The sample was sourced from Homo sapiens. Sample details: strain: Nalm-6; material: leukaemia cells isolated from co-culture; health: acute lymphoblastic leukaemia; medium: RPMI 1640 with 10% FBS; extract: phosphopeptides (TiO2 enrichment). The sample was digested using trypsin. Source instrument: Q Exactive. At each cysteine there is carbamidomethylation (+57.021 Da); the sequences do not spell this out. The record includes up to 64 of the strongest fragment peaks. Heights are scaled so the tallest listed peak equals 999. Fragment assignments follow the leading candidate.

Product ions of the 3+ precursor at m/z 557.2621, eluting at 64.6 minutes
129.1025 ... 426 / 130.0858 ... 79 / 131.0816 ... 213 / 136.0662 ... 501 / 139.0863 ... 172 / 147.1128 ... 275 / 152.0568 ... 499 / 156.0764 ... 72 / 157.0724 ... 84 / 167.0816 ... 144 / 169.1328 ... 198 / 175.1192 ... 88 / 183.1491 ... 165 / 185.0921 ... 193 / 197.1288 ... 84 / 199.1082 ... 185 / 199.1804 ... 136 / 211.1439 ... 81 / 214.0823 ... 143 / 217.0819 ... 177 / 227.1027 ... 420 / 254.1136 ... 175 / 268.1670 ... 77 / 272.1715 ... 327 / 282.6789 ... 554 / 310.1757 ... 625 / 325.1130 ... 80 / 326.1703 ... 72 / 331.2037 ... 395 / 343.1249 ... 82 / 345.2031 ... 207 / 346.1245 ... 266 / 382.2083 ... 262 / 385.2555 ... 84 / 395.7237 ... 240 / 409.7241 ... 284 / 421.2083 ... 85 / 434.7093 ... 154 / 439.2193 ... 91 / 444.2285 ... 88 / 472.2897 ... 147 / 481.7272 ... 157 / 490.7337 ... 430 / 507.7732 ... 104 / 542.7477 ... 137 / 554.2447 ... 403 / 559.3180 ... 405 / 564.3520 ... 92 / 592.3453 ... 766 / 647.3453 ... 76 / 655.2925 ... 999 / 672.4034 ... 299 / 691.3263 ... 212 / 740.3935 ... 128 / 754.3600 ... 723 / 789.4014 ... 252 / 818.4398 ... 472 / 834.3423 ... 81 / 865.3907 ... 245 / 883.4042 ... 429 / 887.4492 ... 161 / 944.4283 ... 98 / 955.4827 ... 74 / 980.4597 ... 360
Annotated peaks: y1 at 147.1128, y2 at 310.1757, y3 at 439.2193, y4 at 554.2447, y5 at 655.2925, y6 at 754.3600, y7 at 883.4042, y8 at 980.4597, y8²⁺ at 490.7337, y1-H2O at 129.1025, y1-NH3 at 130.0858, y3-H2O at 421.2083, y7-H2O at 865.3907, y8-H2O²⁺ at 481.7272, b2-H3PO4 at 167.0816, b3-H3PO4 at 254.1136, b4-H3PO4 at 382.2083, b6-H3PO4 at 592.3453, b7-H3PO4²⁺ at 345.2031, b8-H3PO4 at 818.4398, b8-H3PO4²⁺ at 409.7241, int PL-CO at 183.1491, int PS at 185.0921, int PE-CO at 199.1082, int PL at 211.1439, int TD at 217.0819, int PE at 227.1027, int PEV at 326.1703, int TDE at 346.1245
Hits: {"S[Phospho]PSKPLPEVTDEYK": 0.80, "SPS[Phospho]KPLPEVTDEYK": 0.20}
Species: Homo sapiens